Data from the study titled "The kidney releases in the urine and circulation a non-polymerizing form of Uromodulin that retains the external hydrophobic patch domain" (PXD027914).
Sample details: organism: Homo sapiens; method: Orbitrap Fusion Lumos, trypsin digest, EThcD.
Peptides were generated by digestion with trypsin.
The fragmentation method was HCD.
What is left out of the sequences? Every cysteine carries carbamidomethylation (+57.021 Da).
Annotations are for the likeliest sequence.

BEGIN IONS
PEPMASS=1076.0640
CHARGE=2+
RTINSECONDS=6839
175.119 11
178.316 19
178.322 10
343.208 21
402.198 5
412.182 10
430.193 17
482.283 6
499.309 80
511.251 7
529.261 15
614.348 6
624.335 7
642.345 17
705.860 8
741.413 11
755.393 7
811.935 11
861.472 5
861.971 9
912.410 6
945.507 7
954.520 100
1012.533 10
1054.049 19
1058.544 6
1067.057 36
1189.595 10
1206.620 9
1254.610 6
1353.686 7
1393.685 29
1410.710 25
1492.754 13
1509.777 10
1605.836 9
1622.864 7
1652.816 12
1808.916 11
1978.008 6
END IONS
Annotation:
- y1 +R, 175.119
- y3 +PA, 343.208
- y4 +R, 499.309
- y11, 1206.620
- y12 +F, 1353.686
- y13 +G, 1410.710
- y13^2, 705.860
- y14 +V, 1509.777
- y14^2, 755.393
- y15 +L, 1622.864
- y15^2, 811.935
- y16^2 +V, 861.472
- y18^2 +SV, 954.520
- b5, 430.193
- b6 +V, 529.261
- b7 +L, 642.345
- b8 +V, 741.413
- b10 +GF, 945.507
- b17, 1652.816
- b18 +R, 1808.916
- y4-17, 482.283
- y11-17, 1189.595
- y13-17, 1393.685
- y14-17, 1492.754
- y15-17, 1605.836
- b5-18, 412.182
- b6-18, 511.251
- b7-18, 624.335
- a5, 402.198
- a7, 614.348
- prec-18^2, 1067.057
- y16^2 isotope, 861.971
Interpretation: AGDSVVLVGFGTFSVTDRPAR [0.99]
Modified residues: none | Calculated mass: 2150.1120 Da | Matched intensity: 87% | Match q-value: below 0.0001 | Observed mass: 2150.113 Da | Residues the ladder does not order: A1-D3, S4-V5, G11-D17, P19-A20